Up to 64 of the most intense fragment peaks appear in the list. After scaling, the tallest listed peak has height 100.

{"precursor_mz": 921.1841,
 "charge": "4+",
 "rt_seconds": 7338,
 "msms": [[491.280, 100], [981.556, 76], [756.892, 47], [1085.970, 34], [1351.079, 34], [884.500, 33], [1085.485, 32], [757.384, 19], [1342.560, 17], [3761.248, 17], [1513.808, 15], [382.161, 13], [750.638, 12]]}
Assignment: GDNDQKDSANANAKHPC(+57.02)QFAPPSSYPPIEALWR [possible]
Identified fragments: 491.28 y8++ | 981.56 y8 | 756.89 y13++ | 1351.08 b25++ | 884.50 y7 | 1085.49 b20++ | 1342.56 b25-NH3++

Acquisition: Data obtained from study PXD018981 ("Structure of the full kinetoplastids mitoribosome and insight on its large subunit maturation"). Species listed for the study: Leishmania tarentolae and Trypanosoma cruzi cruzi. The digest was prepared with trypsin. The instrument was Q Exactive.